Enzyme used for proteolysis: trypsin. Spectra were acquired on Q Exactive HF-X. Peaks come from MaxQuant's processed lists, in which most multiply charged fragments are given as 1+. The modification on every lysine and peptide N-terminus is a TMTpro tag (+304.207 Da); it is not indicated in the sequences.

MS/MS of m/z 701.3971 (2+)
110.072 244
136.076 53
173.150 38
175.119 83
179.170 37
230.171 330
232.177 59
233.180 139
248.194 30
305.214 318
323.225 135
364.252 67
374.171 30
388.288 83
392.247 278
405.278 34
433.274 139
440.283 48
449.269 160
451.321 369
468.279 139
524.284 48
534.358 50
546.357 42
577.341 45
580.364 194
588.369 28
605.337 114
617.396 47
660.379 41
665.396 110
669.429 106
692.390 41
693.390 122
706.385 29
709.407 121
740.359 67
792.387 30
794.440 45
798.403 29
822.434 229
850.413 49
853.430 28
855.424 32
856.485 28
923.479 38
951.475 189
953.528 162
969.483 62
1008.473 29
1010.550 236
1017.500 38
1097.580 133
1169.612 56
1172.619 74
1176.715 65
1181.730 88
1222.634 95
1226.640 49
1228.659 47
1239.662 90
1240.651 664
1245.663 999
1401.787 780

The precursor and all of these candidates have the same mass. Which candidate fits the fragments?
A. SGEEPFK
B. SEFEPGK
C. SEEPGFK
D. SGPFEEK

Candidate D, SGPFEEK.

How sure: 99%
Annotated peaks: 451.321 (y1 +K); 580.364 (y2 +E); 709.407 (y3 +E); 953.528 (y5 +PF); 1010.550 (y6 +G); 392.247 (b1 +S); 449.269 (b2 +G); 693.390 (b4 +PF); 822.434 (b5 +E); 951.475 (b6 +E); 364.252 (a1); 665.396 (a4); 794.440 (a5); 923.479 (a6); 692.390 (prec-H2O++); 1401.787 (prec); 374.171 (PFE internal); 305.214 (tag ion)